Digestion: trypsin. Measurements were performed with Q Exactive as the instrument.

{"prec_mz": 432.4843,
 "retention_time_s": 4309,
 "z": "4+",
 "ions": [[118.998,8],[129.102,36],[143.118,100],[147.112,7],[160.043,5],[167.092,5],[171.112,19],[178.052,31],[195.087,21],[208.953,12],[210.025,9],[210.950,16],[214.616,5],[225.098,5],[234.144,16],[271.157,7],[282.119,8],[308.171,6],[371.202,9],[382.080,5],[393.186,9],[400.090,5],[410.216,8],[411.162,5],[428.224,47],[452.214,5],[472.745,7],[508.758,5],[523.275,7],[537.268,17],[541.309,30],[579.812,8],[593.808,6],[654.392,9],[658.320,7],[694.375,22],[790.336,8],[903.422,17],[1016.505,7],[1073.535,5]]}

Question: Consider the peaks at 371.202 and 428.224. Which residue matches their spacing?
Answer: The gap amounts to 57.022; the matching residue is glycine (G) at residue mass 57.021.

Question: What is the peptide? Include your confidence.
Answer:
#1 GILKKGDECELLGHSK - very strong, 99%

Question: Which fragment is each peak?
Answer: 129.10 is y1-H2O+; 143.12 is a2+; 147.11 is y1+; 167.09 is internal GH-CO; 171.11 is b2+; 195.09 is internal GH; 214.62 is y4++; 225.10 is internal HS; 234.14 is y2+; 271.16 is y5++; 282.12 is internal GHS; 308.17 is internal LGH; 371.20 is y3+; 410.22 is y4-H2O+; 428.22 is y4+; 472.75 is b9++; 537.27 is b10++; 541.31 is y5+; 593.81 is b11++; 654.39 is y6+; 658.32 is y12++; 1073.54 is b10+

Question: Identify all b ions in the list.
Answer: b2, b9, b10 and b11.

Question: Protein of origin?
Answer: Elongation factor Tu, mitochondrial (TUFM, P49411, Homo sapiens), residues 285 to 300.

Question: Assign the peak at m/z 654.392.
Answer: m/z 654.392, ion y6+, the last 6 residues (LLGHSK), charge 1+.

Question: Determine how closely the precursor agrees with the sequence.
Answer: A theoretical m/z of 432.4844 puts the error at -0.2 ppm.